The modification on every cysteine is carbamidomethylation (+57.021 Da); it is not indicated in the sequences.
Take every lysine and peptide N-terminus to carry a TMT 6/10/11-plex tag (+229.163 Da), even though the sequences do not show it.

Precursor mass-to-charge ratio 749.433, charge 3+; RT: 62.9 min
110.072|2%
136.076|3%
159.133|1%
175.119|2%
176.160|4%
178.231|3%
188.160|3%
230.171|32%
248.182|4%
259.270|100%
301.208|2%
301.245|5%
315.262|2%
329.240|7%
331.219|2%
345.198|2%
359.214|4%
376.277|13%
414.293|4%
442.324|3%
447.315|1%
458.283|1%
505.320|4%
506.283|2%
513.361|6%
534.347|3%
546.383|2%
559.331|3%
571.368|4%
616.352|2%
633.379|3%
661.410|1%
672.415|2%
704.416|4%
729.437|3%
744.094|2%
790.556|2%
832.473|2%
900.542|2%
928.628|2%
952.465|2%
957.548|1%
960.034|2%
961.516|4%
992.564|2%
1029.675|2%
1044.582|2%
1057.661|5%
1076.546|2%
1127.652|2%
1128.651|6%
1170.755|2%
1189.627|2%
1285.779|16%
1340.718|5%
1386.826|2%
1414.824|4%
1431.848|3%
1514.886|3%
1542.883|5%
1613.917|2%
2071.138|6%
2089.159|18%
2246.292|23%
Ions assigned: whole tag = 230.171, a1 = 301.245, b1 = 329.240, y1 = 376.277, b2 = 442.324, y2 = 505.320, b3 = 571.368, y3-NH3 = 616.352, y3 = 633.379, y4 = 704.416, int(IEKE) = 729.437, y5 = 832.473, b4 = 928.628, y6 = 961.516, a5 = 1029.675, b5 = 1057.661, y7 = 1076.546, b6 = 1170.755, y8 = 1189.627, b7 = 1285.779, a8 = 1386.826, b8 = 1414.824, a9 = 1514.886, b9 = 1542.883, b10 = 1613.917, p = 2246.292
Interpretation: VIEKELDEQAQEK
Confidence: very strong
Also possible: none in contention
Formula: C90[13C]12H171N20[15N]3O32 | Calculated mass: 2245.2774 Da | Bond coverage: 12 of 12 | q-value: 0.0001 | From protein: ATP synthase subunit b (atpF, P37814) | Residues: 145-157 | Protein's organism: Bacillus subtilis | Measured neutral mass: 2245.277 Da

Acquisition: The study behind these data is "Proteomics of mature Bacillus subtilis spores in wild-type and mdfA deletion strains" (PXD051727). The sample is from Bacillus subtilis PY79. The sample: strain: PY79; material: mature spores; extract: high pH reversed-phase peptide fraction; fraction: 3. Digest: trypsin. Tandem mass spectra were obtained on Orbitrap Fusion.